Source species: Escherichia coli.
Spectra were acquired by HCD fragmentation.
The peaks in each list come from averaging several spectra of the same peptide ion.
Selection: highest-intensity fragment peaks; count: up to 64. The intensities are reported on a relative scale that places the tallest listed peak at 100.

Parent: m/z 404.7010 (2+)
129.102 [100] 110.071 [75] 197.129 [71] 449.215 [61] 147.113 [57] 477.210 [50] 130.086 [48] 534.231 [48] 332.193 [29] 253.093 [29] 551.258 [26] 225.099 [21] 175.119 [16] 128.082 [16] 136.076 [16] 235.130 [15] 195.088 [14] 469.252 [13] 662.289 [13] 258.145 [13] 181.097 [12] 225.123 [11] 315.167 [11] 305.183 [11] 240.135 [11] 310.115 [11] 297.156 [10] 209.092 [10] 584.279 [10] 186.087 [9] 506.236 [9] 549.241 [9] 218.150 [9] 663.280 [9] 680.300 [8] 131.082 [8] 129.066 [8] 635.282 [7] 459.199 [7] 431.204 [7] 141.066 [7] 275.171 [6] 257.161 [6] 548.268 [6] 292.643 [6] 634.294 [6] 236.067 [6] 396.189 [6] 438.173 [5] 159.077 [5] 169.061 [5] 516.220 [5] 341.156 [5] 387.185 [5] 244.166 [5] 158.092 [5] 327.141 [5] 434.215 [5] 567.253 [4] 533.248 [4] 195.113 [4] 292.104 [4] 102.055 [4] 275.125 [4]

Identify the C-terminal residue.
Lysine (K).

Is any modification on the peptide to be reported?
Yes, modified as follows: cyclisation to pyroglutamate on Q1.

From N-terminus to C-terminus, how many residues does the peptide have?
7 amino acid residues.

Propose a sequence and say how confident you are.
Q(pyro)LDHGQK (secure)

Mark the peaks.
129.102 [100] [y1-H2O] 110.071 [75] [imm H] 197.129 [71] [a2] 449.215 [61] [a4] 147.113 [57] [y1] 477.210 [50] [b4] 130.086 [48] [y1-NH3] 534.231 [48] [b5] 332.193 [29] [y3] 253.093 [29] [int(DH)] 551.258 [26] [unassigned] 225.099 [21] [int(DH-CO)] 175.119 [16] [unassigned] 128.082 [16] [unassigned] 136.076 [16] [unassigned] 235.130 [15] [y4²⁺] 195.088 [14] [int(HG)] 469.252 [13] [y4] 662.289 [13] [b6] 258.145 [13] [y2-NH3] 181.097 [12] [unassigned] 225.123 [11] [b2] 315.167 [11] [y3-NH3] 305.183 [11] [unassigned] 240.135 [11] [unassigned] 310.115 [11] [int(DHG)] 297.156 [10] [unassigned] 209.092 [10] [unassigned] 584.279 [10] [y5] 186.087 [9] [int(GQ)] 506.236 [9] [a5] 549.241 [9] [unassigned] 218.150 [9] [unassigned] 663.280 [9] [unassigned] 680.300 [8] [unassigned] 131.082 [8] [unassigned] 129.066 [8] [unassigned] 635.282 [7] [unassigned] 459.199 [7] [b4-H2O] 431.204 [7] [unassigned] 141.066 [7] [unassigned] 275.171 [6] [y2] 257.161 [6] [y2-H2O] 548.268 [6] [unassigned] 292.643 [6] [y5²⁺] 634.294 [6] [a6] 236.067 [6] [unassigned] 396.189 [6] [parent-NH3²⁺] 438.173 [5] [int(DHGQ)] 159.077 [5] [unassigned] 169.061 [5] [unassigned] 516.220 [5] [b5-H2O] 341.156 [5] [unassigned] 387.185 [5] [unassigned] 244.166 [5] [unassigned] 158.092 [5] [int(GQ-CO)] 327.141 [5] [unassigned] 434.215 [5] [unassigned] 567.253 [4] [y5-NH3] 533.248 [4] [unassigned] 195.113 [4] [unassigned] 292.104 [4] [unassigned] 102.055 [4] [unassigned] 275.125 [4] [unassigned]